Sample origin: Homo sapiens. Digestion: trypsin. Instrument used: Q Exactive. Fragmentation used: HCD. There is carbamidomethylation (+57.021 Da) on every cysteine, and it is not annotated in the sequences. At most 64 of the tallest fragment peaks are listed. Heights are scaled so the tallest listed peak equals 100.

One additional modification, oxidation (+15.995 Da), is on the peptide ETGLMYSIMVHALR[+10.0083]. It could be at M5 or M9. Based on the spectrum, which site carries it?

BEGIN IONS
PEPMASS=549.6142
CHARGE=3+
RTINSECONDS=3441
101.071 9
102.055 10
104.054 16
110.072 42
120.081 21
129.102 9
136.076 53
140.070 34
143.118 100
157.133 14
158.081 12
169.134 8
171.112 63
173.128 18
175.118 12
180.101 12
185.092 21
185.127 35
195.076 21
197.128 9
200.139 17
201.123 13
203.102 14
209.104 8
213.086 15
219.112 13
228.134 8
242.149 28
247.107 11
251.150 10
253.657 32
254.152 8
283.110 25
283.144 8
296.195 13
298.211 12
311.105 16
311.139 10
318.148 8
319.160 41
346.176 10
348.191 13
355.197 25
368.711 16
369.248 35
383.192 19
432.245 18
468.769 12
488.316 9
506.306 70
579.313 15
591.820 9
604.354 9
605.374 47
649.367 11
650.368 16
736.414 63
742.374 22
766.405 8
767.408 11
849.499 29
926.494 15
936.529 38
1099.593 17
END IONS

ETGLM[+15.9949]YSIMVHALR[+10.0083], with M5 as the site. y6 at 736.414, y7 at 849.499 and y8 at 936.529: consistent with M5, not with M9.

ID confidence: confident, 99%
Peaks accounted for:
102.06	a1
104.05	immonium M
110.07	immonium H
136.08	immonium Y
143.12	internal GL-CO
171.11	internal GL
173.13	internal SI-CO
185.13	y1
201.12	internal SI
203.10	a2
209.10	internal HA
213.09	b2-H2O
253.66	y4^2
283.11	internal M[+15.9949]Y-CO
298.21	y2
311.11	internal M[+15.9949]Y
318.15	internal GLM[+15.9949]
368.71	y6^2
369.25	y3
383.19	b4-H2O
468.77	y8^2
506.31	y4
605.37	y5
736.41	y6
849.50	y7
936.53	y8
1099.59	y9